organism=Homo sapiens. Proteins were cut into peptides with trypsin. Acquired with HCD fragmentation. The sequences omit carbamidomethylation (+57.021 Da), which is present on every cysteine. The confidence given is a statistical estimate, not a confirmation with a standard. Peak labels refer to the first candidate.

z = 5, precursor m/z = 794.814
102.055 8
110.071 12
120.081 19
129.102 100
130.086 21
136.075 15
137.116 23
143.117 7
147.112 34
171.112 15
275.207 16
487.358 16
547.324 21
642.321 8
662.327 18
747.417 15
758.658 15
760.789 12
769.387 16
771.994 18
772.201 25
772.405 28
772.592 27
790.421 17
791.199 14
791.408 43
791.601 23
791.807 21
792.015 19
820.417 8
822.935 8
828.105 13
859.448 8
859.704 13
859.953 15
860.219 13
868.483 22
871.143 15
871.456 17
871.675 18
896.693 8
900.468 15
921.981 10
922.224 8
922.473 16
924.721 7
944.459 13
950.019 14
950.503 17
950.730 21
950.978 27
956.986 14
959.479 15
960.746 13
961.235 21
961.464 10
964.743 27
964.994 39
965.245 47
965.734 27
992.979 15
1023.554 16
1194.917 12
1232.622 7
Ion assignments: y1 +K (147.112), y2 +K (275.207), y4 +VL (487.358), y9(2+) (547.324), y13(2+) (747.417), y15(2+) +NK (868.483), y16(2+) +Y (950.019), y17(2+) +F (1023.554), y21(3+) (828.105), y31(5+) (760.789), b2 +IG (171.112), b16(3+) (642.321), b30(3+) (1194.917), b31(3+) +L (1232.622), y1-H2O (129.102), y1-NH3 (130.086), a2 (143.117), p-NH3(5+) (791.408), Imm-E (102.055), Imm-H (110.071), Imm-F (120.081), Imm-Y (136.075)
Leading candidate: IGN[Deamidated]SYFKEEKYKDAIHFYNKSLAEHRTPDVLKK (0.80); else IGNSYFKEEKYKDAIHFYNKSLAEHRTPDVLKK isolated at M+1 (0.10)
The extra dalton could be deamidation or an isotope peak.
From protein: Stress-induced-phosphoprotein 1 (STIP1, P31948); Residues: 306-338; Precursor neutral mass: 3969.034 Da